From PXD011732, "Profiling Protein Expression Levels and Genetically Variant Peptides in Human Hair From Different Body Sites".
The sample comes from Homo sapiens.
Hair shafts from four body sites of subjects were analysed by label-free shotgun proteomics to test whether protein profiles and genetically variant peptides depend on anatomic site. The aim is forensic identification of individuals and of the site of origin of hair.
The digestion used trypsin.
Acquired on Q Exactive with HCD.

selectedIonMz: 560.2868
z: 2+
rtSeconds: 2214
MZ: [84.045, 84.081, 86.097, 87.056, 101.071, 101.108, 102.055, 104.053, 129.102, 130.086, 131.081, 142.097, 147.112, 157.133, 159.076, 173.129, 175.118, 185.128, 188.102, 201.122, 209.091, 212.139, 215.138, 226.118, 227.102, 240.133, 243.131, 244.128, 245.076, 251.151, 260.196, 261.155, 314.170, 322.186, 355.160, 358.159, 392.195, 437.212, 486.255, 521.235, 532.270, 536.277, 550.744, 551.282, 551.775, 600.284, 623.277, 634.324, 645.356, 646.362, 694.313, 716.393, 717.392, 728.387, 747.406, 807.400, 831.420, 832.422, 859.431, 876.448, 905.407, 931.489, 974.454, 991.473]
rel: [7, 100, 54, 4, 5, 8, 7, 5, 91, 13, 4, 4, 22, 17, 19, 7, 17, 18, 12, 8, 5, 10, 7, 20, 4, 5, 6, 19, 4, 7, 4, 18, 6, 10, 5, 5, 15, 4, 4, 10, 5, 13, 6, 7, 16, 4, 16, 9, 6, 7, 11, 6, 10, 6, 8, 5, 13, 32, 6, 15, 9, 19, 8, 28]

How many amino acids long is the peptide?
It has 9 residues.

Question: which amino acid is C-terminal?
Lysine (K).

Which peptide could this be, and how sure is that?
KN(deam)EILEMNK (prob. 99%)

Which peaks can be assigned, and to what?
147.112	y1
261.155	y2
392.195	y3
521.235	y4
634.324	y5
747.406	y6
876.448	y7
991.473	y8
244.128	b2
486.255	b4
728.387	b6
129.102	y1-18
130.086	y1-17
974.454	y8-17
226.118	b2-18
227.102	b2-17
355.160	b3-18
101.108	a1
551.282	parent-18^2
551.775	parent-17^2
358.159	internal N(deam)EI
84.045	immonium E-18
84.081	immonium K-17
86.097	immonium L/I
87.056	immonium N
102.055	immonium E
104.053	immonium M

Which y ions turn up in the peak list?
y1, y2, y3, y4, y5, y6, y7 and y8.

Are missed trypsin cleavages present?
Missed cleavages: 1; C-terminal to K1.

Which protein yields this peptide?
Keratin, type II cuticular Hb2 (KRT82, Q9NSB4), residues 333 to 341.

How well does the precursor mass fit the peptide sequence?
With a calculated m/z of 560.2894, the error comes to -4.6 ppm.